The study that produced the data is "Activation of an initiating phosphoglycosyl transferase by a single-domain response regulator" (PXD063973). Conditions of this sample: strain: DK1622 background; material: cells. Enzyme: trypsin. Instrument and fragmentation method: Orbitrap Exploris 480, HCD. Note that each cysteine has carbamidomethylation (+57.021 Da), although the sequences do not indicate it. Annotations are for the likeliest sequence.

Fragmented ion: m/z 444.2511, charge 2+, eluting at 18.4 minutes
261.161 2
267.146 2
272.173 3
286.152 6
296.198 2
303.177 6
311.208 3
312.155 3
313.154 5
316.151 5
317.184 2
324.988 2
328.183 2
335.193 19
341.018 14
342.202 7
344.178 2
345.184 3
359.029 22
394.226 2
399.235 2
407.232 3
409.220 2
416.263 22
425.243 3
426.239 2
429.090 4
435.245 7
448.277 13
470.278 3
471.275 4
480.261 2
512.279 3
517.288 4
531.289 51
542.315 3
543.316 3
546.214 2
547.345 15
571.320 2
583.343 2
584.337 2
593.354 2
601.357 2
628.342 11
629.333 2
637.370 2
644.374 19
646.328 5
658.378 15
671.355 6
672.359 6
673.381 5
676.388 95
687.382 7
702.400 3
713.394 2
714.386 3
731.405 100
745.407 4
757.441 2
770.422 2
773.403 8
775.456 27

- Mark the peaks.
  - 303.18: y2 +QR
- 416.26: y3 +I
- 531.29: y4 +D
- 644.37: y5 +L
- 731.41: y6 +S
- 286.15: y2-NH3
- 399.24: y3-NH3
- 714.39: y6-NH3
- 407.23: y7-NH3++
- 435.25: prec-H2O++
- 316.15: internal SLD
- 342.20: internal LDI

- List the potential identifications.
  {"GVSLDIQR": 0.99}

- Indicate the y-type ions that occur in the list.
  y2, y3, y4, y5 and y6.